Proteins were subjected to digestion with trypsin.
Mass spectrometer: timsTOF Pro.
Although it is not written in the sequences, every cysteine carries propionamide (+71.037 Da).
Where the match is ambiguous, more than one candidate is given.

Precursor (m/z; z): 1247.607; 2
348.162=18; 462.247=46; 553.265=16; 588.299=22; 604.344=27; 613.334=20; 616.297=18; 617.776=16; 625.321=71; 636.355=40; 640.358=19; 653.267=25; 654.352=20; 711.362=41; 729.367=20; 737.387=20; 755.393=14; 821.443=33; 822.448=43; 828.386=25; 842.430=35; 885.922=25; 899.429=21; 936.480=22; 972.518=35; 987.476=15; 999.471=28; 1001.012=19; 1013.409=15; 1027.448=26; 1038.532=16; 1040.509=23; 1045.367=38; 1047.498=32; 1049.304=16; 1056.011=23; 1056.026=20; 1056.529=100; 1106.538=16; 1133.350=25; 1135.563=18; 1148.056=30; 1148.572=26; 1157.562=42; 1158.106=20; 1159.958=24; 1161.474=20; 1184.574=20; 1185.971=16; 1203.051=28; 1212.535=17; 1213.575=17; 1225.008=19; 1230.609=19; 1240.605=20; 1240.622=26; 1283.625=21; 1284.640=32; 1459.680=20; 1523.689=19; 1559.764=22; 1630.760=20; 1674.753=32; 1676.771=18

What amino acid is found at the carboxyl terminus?
The residue is tyrosine (Y).

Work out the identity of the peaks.
y(5) at 625.321, b(8)-H2O at 711.362, b(10) at 972.518, y(7) at 821.443, b(20)-NH3++ at 1047.498, b(22)-H2O++ at 1148.056, b(19)++ at 999.471, b(22)-NH3++ at 1148.572, b(16)-H2O++ at 828.386, b(17)++ at 885.922, a(7) at 588.299, y(8) at 936.480, b(13) at 1283.625, b(20)++ at 1056.026, b(12) at 1184.574, b(8) at 729.367, b(7) at 616.297, b(21)++ at 1106.538

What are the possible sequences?
1. GAVTSEALKDPDVCTDPVQLTTY [0.99]

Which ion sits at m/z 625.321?
Assignment for m/z 625.321: y(5), i.e. the last 5 residues (QLTTY), charge 1+.

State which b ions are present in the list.
b7, b8, b10, b12, b13, b17, b19, b20 and b21.

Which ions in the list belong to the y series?
y5, y7 and y8.